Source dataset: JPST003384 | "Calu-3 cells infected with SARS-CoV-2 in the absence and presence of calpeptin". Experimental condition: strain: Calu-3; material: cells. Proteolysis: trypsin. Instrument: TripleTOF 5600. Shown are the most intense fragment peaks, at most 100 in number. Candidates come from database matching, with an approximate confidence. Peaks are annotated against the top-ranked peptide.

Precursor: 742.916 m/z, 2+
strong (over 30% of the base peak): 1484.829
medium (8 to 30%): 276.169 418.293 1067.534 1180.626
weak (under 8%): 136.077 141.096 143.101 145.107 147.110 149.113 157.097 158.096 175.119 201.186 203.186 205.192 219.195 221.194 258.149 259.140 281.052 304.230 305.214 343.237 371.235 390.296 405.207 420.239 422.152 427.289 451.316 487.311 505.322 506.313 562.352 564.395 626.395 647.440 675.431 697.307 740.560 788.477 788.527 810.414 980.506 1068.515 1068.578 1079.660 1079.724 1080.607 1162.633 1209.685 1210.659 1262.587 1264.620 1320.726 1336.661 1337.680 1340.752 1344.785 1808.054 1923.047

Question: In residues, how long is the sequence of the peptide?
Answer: 10 residues long.

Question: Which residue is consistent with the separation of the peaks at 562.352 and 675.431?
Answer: Difference 113.079, in line with leucine or isoleucine (L/I) (residue mass 113.084).

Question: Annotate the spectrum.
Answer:
immonium Y 136.077
y1-NH3 158.096
y1 175.119
y2-NH3 259.140
y2 276.169
intact tag 305.214
a1 390.296
y3 405.207
b1 418.293
internal-YEE 422.152
b2-H2O 487.311
b2 505.322
b3 562.352
a4 647.440
b4 675.431
y5 697.307
b5 788.527
y6 810.414
y8 980.506
y9 1067.534
b7 1080.607
b8 1209.685
precursor 1484.829

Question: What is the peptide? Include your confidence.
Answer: [+304.2054]-ISGLIYEETR - very high